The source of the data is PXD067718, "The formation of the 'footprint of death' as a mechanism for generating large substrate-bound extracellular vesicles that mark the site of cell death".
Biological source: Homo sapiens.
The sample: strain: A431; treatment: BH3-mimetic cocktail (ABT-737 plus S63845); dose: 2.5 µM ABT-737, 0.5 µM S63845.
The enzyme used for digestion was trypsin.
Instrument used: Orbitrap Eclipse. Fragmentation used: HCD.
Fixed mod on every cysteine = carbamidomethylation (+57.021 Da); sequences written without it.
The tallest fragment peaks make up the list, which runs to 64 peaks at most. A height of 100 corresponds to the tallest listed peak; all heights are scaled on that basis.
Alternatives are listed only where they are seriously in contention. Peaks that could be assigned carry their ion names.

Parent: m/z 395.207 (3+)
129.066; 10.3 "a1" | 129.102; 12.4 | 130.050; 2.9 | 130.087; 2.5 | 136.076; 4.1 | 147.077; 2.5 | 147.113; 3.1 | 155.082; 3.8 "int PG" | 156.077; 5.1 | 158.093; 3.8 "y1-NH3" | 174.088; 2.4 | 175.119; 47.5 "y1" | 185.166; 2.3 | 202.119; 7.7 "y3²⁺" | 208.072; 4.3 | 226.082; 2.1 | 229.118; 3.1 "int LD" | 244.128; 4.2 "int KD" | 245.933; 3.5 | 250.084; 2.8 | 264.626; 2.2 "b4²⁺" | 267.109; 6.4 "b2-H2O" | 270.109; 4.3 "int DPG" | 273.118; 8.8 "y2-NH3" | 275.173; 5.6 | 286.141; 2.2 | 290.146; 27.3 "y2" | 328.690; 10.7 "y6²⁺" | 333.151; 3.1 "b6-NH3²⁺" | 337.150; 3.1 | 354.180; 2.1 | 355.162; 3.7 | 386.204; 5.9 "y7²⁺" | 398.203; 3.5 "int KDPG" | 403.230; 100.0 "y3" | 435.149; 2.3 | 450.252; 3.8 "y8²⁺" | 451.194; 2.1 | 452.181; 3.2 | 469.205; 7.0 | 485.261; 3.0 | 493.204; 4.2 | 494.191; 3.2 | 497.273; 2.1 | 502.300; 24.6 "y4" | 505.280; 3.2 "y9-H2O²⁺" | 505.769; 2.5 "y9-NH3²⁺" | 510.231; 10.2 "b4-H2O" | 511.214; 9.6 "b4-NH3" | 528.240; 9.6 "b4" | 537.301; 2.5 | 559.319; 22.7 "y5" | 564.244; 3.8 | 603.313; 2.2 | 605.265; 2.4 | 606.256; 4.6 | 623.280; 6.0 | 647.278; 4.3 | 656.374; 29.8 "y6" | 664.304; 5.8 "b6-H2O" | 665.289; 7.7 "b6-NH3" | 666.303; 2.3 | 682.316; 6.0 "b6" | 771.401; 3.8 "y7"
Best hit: [Acetyl]-NQKDPGVLDR
Estimated confidence: probable
Modified residues: acetylation on the N-terminus
Chemical formula: C49H82N16O18
Intensity explained: 76%
Protein match: Protein S100-A11 (S100A11, P31949)
Protein's organism: Homo sapiens
Precursor neutral mass: 1182.599 Da
Order not shown by the fragments: N1-Q2